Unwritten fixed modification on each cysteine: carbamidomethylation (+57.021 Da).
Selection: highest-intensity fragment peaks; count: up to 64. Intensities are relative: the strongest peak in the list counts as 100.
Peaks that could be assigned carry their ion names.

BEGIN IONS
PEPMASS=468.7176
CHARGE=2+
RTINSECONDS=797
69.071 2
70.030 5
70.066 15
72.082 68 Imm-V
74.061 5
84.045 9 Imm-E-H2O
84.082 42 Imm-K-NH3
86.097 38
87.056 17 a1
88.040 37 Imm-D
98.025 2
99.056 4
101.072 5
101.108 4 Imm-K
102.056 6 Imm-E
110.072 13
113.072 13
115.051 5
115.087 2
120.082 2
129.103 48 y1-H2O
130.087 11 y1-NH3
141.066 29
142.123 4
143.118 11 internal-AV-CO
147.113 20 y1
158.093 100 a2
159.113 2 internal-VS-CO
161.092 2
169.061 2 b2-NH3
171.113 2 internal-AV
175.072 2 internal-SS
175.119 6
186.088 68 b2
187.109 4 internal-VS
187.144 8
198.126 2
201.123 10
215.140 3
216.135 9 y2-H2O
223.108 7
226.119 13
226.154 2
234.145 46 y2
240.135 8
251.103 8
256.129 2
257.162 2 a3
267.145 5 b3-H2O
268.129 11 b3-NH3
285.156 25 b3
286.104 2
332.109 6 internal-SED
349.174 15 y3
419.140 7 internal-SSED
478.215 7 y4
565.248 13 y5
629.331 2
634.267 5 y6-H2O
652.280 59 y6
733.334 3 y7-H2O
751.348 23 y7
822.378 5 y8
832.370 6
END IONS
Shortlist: {"NAVSSEDSK": "99%"}
Mods: none
Chemical formula: C36H61N11O18
Theoretical neutral mass: 935.4196 Da
Precursor error: +1.1 ppm
Intensity explained: 76%
Cleavages seen: 8 of 8
Protein match: DNA mismatch repair protein Msh3 (MSH3, P20585)
Location: 179-187
Observed mass: 935.421 Da
Order taken from the database: none

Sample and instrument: Sample origin: Homo sapiens. Conditions of this sample: material: cell line; strain: CAOV3. Proteolytic enzyme: trypsin. How were the ions fragmented? By HCD.